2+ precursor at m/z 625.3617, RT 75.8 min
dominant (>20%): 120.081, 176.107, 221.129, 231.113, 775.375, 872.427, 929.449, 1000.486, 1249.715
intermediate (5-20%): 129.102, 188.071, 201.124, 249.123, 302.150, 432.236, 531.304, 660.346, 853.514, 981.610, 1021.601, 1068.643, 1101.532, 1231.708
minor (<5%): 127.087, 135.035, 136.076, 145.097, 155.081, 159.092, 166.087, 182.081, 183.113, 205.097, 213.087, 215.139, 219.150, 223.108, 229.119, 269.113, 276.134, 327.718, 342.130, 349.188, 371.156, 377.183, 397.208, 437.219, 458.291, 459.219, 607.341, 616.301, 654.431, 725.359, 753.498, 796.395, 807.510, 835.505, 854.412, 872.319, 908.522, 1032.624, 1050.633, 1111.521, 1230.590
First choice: EVIERLIKSY
Conf.: strong
Theoretical neutral mass: 1248.7078 Da | Precursor mass error: +0.8 ppm | Share of listed intensity explained: 15% | Cleavages seen: 5 of 9 | Organism: Homo sapiens | Observed mass: 1248.709 Da | Residues the ladder does not order: E1-V2, E4-I7
Peak identities: 182.081 -> y1, 269.113 -> y2, 397.208 -> y3, 908.522 -> y7, 1021.601 -> y8, 229.119 -> b2, 853.514 -> b7, 981.610 -> b8, 1068.643 -> b9, 835.505 -> b7-H2O, 1050.633 -> b9-H2O, 201.124 -> a2, 1249.715 -> precursor, 136.076 -> imm Y
Likely co-fragmented peptide: FTAGPDEVRAW (2+, m/z 624.80): 205.097 -> y1, 249.123 -> b2, 276.134 -> y2, 377.183 -> b4, 432.236 -> y3, 531.304 -> y4, 660.346 -> y5, 775.375 -> y6, 872.427 -> y7, 929.449 -> y8, 1000.486 -> y9, 1101.532 -> y10

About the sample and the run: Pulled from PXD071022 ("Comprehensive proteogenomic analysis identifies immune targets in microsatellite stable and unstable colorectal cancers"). The sample comes from Homo sapiens. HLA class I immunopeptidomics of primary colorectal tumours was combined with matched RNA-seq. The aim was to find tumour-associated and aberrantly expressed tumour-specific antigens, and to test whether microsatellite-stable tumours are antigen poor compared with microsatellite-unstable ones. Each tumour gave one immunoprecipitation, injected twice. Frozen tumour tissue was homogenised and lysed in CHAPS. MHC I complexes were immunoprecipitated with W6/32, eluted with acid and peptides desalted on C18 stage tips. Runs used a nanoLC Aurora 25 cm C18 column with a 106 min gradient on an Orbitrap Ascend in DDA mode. Sample details: material: primary tumor tissue (large intestine); clinical group: colorectal adenocarcinoma; extract: HLA class I peptides (W6/32 immunoprecipitation). Digestion protocol: none (no protease). Note that the instrument was Orbitrap Ascend.